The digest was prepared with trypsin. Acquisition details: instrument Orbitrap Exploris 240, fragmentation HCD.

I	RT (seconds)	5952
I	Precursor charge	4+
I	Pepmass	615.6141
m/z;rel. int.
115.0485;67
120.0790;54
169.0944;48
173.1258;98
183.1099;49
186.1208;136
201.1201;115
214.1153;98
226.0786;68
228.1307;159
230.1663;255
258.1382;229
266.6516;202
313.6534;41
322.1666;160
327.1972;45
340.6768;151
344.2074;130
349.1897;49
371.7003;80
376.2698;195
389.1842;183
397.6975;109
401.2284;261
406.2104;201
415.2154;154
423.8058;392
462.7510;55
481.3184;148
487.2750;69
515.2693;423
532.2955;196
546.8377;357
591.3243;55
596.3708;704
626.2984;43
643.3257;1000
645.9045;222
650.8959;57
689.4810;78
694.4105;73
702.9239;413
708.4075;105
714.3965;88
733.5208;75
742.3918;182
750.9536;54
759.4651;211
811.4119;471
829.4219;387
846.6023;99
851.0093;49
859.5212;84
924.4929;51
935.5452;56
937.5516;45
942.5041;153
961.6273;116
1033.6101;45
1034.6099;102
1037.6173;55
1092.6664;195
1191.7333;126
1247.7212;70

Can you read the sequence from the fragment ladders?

The precursor sits at m/z 615.6141 with charge 4+, so the neutral mass is 2458.427 Da.

y ladder as read from the C-terminus, with water plus a proton (19.018) as the base:
y1 376.2698: +357.2520 = K(+229.16)
y2 733.5208: +357.2510 = K(+229.16)
y3 846.6023: +113.0815 = L/I
y4 961.6273: +115.0250 = D
y5 1092.6664: +131.0391 = M
y6 1191.7333: +99.0669 = V
What remains between the final y ion and the whole peptide (MH+)? 1267.70 = a stretch of undetermined residues

b ladder (N-terminus first), start = proton (1.007):
b ion 344.2074: +343.2001 = a gap consistent with N, or G + G, after taking off the terminal +229.16
b ion 401.2284: +57.0210 = G
b ion 515.2693: +114.0409 = N
b ion 643.3257: +128.0564 = Q
b ion 742.3918: +99.0661 = V
b ion 829.4219: +87.0301 = S
b ion 942.5041: +113.0822 = L/I

Across the two ladders, b 942.5041 to the complement of y 1191.7333: 326.20 = a stretch of undetermined residues

From these steps alone: {343.2001}GNQVSL{326.20}VMDLK(tmt)K(tmt). L is written for L/I.

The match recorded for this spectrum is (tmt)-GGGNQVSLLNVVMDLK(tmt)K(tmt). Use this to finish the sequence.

Gap 343.2001 -> (tmt)-GG (343.206)
Gap 326.20 -> LNV (326.195)
Total: 2458.455 Da calculated, 2458.427 Da from the precursor.

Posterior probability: 0.99
Peak annotations: 376.2698 [y1]; 733.5208 [y2]; 846.6023 [y3]; 423.8058 [y3^2+]; 961.6273 [y4]; 481.3184 [y4^2+]; 1092.6664 [y5]; 546.8377 [y5^2+]; 1191.7333 [y6]; 596.3708 [y6^2+]; 645.9045 [y7^2+]; 702.9239 [y8^2+]; 759.4651 [y9^2+]; 859.5212 [y11^2+]; 344.2074 [b2]; 401.2284 [b3]; 515.2693 [b4]; 643.3257 [b5]; 742.3918 [b6]; 829.4219 [b7]; 942.5041 [b8]; 694.4105 [y8-17^2+]; 750.9536 [y9-17^2+]; 851.0093 [y11-17^2+]; 626.2984 [b5-17]; 811.4119 [b7-18]; 924.4929 [b8-18]; 487.2750 [a4]; 714.3965 [a6]; 115.0485 [int GG]; 173.1258 [int SL-28]; 183.1099 [int SL-18]; 186.1208 [int NV-28]; 201.1201 [int SL]; 214.1153 [int NV]; 228.1307 [int QV]; 327.1972 [int LNV]; 230.1663 [cleaved tag]